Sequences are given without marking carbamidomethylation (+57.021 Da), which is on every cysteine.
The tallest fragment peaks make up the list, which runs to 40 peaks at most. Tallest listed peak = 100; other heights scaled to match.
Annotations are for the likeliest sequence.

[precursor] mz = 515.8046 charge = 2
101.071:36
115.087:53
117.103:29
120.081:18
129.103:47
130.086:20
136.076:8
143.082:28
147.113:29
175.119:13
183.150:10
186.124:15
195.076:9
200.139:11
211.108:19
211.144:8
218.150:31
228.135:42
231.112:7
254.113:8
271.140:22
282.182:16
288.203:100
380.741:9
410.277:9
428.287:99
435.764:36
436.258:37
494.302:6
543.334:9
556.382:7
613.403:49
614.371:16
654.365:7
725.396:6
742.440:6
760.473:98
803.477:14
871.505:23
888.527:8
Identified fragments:
101.071: imm. Q
115.087: a1
120.081: imm. F
129.103: y1-H2O
130.086: y1-NH3
143.082: b1
147.113: y1
183.150: internal-PI-CO
186.124: internal-GK
200.139: y2-H2O
211.144: internal-PI
218.150: y2
254.113: b2-NH3
271.140: b2
282.182: internal-PIA
380.741: y7 2+
410.277: y4-H2O
428.287: y4
436.258: y8-NH3 2+
556.382: y5
613.403: y6
760.473: y7
871.505: y8-NH3
888.527: y8
Match: (+43.01)-VQFGKPIAK, 90%
Mods: carbamylation on the N-terminus
Elemental formula: C48H79N13O12
Precursor error: -2.4 ppm
Explained intensity: 68%
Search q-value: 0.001
Protein: Acyl-CoA dehydrogenase, short-chain specific (acdB, Q188I5)
Protein's organism: Clostridioides difficile
Measured neutral mass: 1029.595 Da
Residues whose order the peaks leave open: P6-I7

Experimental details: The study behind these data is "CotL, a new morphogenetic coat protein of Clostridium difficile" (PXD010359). Material from Clostridioides difficile 630 was analysed. Sample details: strain: 630; material: spores; extract: total spore proteins, urea 8 M. The proteins were cleaved with trypsin. The spectra come from Q Exactive HF, and fragmentation was by HCD.